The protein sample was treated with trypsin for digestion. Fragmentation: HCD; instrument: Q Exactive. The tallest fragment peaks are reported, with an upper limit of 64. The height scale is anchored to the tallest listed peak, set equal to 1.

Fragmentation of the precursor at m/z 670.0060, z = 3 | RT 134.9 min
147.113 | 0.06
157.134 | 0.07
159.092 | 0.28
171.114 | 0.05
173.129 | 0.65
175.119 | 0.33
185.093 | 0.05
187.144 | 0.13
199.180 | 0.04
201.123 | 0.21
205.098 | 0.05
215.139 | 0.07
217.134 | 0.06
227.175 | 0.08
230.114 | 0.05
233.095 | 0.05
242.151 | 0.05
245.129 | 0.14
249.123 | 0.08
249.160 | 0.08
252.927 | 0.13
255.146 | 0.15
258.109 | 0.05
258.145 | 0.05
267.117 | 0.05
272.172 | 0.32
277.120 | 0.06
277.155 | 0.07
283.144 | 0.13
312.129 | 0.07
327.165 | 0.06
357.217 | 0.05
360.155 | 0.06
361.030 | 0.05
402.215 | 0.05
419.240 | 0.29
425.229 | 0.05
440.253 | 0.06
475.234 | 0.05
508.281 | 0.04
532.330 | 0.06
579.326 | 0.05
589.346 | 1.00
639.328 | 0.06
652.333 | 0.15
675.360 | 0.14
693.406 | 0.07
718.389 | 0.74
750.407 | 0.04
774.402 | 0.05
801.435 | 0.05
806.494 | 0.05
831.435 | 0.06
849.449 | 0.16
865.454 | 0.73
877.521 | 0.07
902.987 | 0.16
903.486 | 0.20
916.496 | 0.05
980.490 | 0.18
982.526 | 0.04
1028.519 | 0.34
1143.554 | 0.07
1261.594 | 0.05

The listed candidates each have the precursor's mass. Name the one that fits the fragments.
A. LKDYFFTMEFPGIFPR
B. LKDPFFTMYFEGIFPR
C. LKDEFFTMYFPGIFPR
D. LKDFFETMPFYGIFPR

LKDPFFTMYFEGIFPR (B). Matching the b and y ions to the spectrum gives 6 for A, 13 for B, 6 for C and 6 for D.

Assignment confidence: very strong, 99%
Annotation:
ion	m/z
int GI	171.114
y1	175.119
int TM-CO	205.098
int PF-CO	217.134
int TM	233.095
int PF	245.129
int FT	249.123
y2-NH3	255.146
y2	272.172
int FE	277.120
b3	357.217
int DPF	360.155
y3-NH3	402.215
y3	419.240
b7++	425.229
y4	532.330
y5	589.346
y6	718.389
b7-H2O	831.435
b7	849.449
y7	865.454
b8	980.490
y8	1028.519
b9	1143.554